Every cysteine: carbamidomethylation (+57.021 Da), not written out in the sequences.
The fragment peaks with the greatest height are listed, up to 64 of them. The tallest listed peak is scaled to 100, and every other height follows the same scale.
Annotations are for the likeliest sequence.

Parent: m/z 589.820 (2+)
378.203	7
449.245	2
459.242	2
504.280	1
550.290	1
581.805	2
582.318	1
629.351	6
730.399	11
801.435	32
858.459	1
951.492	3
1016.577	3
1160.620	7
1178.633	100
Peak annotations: y3+ +HFR 459.24; y5+ +GL 629.35; y6+ +T 730.40; y7+ +A 801.44; b2+ +YK(hib) 378.20; b3+ +A 449.25; b4+ +T 550.29; p+ 1178.63
Proposed peptide: YK(hib)ATGLHFR
Match probability: 0.85
Next best: another sequence or form (0.15)
PTMs: hydroxyisobutyrylation on K2; Formula: C55H83N15O14; Calculated monoisotopic mass: 1177.6244 Da; Backbone bonds with an ion: 4 of 8; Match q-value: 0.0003

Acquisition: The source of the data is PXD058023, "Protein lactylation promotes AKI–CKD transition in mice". Origin (species): Mus musculus. Conditions of this sample: material: kidney. The peptides come from proteins digested with trypsin. The instrument in this experiment was timsTOF Pro. Peaks come from MaxQuant's processed lists, in which most multiply charged fragments are given as 1+.